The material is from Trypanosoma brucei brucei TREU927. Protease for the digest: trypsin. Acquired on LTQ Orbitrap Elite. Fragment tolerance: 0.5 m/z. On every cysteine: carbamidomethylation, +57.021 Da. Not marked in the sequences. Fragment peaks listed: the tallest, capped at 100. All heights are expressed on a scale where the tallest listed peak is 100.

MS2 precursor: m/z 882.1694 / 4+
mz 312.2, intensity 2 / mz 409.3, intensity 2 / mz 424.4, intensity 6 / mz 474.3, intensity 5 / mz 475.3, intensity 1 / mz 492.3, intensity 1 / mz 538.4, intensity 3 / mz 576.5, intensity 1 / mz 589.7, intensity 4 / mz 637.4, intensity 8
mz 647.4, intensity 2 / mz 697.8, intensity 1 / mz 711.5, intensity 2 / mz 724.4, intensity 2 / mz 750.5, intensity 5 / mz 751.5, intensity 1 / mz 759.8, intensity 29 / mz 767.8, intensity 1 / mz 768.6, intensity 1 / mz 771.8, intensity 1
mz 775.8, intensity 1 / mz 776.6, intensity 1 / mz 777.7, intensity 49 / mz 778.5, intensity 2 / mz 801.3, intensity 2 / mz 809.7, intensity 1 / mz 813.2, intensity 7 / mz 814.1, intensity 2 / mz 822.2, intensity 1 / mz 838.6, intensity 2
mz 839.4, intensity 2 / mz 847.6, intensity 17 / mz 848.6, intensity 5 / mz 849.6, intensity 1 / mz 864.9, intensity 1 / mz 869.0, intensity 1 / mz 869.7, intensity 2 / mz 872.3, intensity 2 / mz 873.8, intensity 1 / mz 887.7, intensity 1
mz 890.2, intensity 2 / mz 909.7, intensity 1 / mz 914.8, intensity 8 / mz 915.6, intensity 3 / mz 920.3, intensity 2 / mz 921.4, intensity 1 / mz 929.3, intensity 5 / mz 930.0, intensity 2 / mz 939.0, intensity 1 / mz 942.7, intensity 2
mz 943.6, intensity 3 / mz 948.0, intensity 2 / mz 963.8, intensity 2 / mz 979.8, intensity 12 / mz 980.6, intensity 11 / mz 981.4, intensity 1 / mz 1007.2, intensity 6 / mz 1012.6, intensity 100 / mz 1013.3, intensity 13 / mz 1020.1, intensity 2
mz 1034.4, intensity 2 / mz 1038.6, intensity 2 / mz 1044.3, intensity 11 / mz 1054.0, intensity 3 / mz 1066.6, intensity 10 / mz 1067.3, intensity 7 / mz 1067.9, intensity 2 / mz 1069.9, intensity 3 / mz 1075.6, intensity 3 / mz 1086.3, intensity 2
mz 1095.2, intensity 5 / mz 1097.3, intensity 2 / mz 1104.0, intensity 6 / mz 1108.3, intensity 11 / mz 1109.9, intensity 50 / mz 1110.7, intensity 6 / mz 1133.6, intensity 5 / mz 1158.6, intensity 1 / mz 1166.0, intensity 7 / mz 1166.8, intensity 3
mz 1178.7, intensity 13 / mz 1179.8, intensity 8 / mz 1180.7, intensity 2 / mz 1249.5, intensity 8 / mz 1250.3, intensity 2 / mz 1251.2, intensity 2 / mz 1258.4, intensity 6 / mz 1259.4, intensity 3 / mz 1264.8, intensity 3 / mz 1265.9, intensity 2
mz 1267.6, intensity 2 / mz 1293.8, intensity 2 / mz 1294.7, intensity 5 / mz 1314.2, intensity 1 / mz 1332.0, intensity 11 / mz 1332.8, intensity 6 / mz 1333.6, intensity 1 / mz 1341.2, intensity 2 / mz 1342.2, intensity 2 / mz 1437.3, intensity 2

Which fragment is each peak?
y3 +SFR 409.3
y4 +E 538.4
y5 +V 637.4
y6 +L 750.5
y7 +P 847.6
y7(2+) 424.4
y10 +PSF 1178.7
y16(2+) 942.7
y17(2+) +E 1007.2
y20(3+) +DAM 777.7
y22(2+) +PT 1264.8
y27(3+) 1012.6
y28(3+) +Y 1066.6
y29(3+) +E 1109.9
b3-NH3 312.2
b4-H2O 474.3
b12-NH3 1294.7
b18-H2O(2+) 979.8
y24(3+) or b17-H2O(2+) 914.8
y19(2+) or b20-H2O(2+) 1108.3
b4-H2O M+1 475.3
y6 M+1 751.5
y7 M+1 848.6
y10 M+1 1179.8

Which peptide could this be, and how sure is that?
{"QAEYPPVGRPTDAMEFGEEKDPSFPLVESFR": "very strong"}

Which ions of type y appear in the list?
y3, y4, y5, y6, y7, y10, y16, y17, y20, y22, y27, y28 and y29.

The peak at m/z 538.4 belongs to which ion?
Identity of m/z 538.4: y4 - the last 4 residues (ESFR), charge 1+.

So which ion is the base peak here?
The signal at m/z 1012.6 is annotated y27(3+): the last 27 residues (PPVGRPTDAMEFGEEKDPSFPLVESFR), charge 3+.